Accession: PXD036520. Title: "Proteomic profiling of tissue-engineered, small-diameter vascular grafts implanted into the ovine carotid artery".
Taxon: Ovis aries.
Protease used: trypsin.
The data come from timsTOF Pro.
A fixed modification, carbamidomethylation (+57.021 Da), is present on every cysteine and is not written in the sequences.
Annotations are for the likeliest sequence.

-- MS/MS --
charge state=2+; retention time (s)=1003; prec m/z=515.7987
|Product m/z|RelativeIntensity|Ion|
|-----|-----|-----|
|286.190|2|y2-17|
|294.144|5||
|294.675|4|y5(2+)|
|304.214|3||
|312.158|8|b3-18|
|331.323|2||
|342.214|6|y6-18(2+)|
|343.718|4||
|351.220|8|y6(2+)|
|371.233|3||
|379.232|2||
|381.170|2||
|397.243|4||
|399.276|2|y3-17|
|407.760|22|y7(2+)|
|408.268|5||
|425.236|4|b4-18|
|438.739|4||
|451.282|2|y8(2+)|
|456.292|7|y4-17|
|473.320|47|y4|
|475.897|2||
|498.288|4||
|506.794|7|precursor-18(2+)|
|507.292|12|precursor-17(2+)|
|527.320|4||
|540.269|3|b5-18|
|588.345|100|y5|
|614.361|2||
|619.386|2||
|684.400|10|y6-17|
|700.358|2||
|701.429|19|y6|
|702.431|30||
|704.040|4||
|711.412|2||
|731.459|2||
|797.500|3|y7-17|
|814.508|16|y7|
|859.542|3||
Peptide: ESLIDGIKR (95%)
Mods: none; Formula: C44H79N13O15; Monoisotopic mass: 1029.5819 Da; Precursor error: +1.0 ppm; Backbone bonds with an ion: 5 of 8; Precursor neutral mass: 1029.583 Da